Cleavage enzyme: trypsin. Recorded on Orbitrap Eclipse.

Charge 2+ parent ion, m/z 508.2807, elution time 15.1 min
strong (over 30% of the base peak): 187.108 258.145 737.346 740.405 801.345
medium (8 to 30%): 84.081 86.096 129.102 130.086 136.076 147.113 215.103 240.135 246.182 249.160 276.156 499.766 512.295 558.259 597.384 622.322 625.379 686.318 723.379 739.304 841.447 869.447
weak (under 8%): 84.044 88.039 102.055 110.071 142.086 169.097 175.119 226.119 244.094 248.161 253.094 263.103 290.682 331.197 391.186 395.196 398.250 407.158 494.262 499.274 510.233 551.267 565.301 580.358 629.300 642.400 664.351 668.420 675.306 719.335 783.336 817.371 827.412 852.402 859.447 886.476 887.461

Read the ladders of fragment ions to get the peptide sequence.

Precursor m/z 508.2807 at 2+ works out to 1014.547 Da neutral mass.

y series, C-terminal end first, starting from the mass of water plus a proton (19.018):
y1 147.113: +128.095 = K
y2 276.156: +129.043 = E
y3 391.186: +115.030 = D
y(n) 859.447: +468.261 = a gap, left open
Last y ion to whole peptide (MH+): 156.11 = R

b fragments, read from the N-terminus, starting with one proton (1.007):
b(n) 398.250: +397.243 = a gap, left open
b(n) 512.295: +114.045 = N
b(n) 625.379: +113.084 = L/I
b(n) 740.405: +115.026 = D
b(n) 869.447: +129.042 = E
Step from the last b ion to MH+ less water: 128.10 = K

Across the two ladders, b 398.250 to the complement of y 859.447: 241.14 = a gap that may be L/I + Q (this step gives no order)

These steps get as far as R[241.14]NLDEK, leaving the gaps open. I and L are not distinguished.

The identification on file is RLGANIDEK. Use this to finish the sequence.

241.14: LGA, 241.143 by calculation
Whole peptide: calculated 1014.546 Da, measured 1014.547.

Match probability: 99%
Peak annotations: 740.405 [b7] | 258.145 [y2-H2O] | 276.156 [y2] | 129.102 [y1-H2O] | 147.113 [y1] | 869.447 [b8] | 512.295 [b5] | 86.096 [immonium L/I] | 84.081 [immonium K-NH3] | 597.384 [a6] | 130.086 [y1-NH3] | 723.379 [b7-NH3] | 625.379 [b6] | 841.447 [y8-H2O] | 499.766 [prec-NH3²⁺] | 102.055 [immonium E] | 391.186 [y3] | 499.274 [prec-H2O²⁺] | 88.039 [immonium D] | 84.044 [immonium E-H2O] | 398.250 [b4] | 859.447 [y8]